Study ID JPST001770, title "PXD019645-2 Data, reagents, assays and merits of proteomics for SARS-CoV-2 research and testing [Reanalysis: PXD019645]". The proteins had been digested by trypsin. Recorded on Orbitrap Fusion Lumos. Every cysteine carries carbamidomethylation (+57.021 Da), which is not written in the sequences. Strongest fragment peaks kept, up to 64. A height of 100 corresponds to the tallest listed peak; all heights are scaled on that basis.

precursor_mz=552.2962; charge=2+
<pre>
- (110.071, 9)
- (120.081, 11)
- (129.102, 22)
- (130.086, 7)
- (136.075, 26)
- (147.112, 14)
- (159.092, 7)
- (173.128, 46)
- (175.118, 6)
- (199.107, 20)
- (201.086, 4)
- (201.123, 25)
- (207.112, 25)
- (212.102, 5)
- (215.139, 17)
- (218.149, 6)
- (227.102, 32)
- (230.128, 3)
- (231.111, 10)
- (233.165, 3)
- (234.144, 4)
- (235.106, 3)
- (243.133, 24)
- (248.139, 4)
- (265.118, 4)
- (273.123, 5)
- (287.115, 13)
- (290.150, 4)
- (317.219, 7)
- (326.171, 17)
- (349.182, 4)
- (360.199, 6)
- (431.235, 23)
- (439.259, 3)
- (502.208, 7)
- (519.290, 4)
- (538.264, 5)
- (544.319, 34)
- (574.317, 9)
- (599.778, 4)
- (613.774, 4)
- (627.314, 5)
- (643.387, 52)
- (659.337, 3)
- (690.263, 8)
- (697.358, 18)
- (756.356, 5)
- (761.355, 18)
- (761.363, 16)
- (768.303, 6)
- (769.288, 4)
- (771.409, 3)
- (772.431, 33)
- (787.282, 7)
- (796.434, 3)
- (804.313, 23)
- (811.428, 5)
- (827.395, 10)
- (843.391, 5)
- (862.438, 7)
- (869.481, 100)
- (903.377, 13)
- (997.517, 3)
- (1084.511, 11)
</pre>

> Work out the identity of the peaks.
136.075 imm(Y), 175.118 y1, 207.112 a2, 235.106 b2, 326.171 PEV internal, 360.199 y3, 431.235 y4, 544.319 y5, 643.387 y6, 772.431 y7, 869.481 y8

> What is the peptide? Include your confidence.
AYPEVLAQGR
Estimated probability: 0.99
Alternatives: n/a

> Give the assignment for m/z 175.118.
Peak m/z 175.118 -> y1: the last residue (R), charge 1+.

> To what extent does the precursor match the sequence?
Against the calculated m/z of 552.2958, the error is +0.7 ppm.

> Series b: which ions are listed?
b2.

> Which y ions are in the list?
y1, y3, y4, y5, y6, y7 and y8.